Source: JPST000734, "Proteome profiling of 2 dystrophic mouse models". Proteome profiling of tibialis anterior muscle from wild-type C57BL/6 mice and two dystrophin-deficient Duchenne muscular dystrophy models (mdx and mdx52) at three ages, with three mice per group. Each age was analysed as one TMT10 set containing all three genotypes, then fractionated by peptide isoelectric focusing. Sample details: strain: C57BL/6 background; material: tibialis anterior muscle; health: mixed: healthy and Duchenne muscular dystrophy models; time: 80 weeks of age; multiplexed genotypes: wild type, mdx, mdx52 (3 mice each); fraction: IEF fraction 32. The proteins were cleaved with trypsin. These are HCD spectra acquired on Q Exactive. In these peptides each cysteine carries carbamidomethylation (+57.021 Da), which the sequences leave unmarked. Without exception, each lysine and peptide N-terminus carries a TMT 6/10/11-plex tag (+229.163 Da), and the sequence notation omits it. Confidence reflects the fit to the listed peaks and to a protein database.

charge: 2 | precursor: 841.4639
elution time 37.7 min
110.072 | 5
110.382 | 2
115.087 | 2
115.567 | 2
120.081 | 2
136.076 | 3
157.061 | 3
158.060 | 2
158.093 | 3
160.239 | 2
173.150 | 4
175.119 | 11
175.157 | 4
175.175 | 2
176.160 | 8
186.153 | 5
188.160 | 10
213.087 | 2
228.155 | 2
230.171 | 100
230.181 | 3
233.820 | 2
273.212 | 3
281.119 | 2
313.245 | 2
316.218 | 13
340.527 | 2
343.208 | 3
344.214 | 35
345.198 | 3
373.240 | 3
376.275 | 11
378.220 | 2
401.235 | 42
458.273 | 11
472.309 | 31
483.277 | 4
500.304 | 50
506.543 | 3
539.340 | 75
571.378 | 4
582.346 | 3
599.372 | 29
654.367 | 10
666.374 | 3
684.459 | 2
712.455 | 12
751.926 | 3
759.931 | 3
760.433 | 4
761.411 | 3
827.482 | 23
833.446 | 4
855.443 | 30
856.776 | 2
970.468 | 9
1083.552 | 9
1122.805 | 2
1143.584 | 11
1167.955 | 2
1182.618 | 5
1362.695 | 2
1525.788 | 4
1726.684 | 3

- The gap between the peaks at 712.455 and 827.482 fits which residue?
  Difference 115.027, in line with aspartate (D) (residue mass 115.027).

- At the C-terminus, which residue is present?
  Tyrosine (Y).

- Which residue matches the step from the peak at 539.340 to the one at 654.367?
  Taking the difference yields 115.027, in agreement with aspartate (D), residue mass 115.027.

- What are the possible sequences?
  NGVVLDSNDKY [near certain]

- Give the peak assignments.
  136.076 (immonium Y); 230.171 (whole tag); 316.218 (a1); 344.214 (b1); 373.240 (a2); 401.235 (b2); 472.309 (a3); 483.277 (b3-17); 500.304 (b3); 539.340 (y2); 571.378 (a4); 582.346 (b4-17); 599.372 (b4); 654.367 (y3); 684.459 (a5); 712.455 (b5); 827.482 (b6); 855.443 (y5); 970.468 (y6); 1083.552 (y7); 1143.584 (b9); 1182.618 (y8)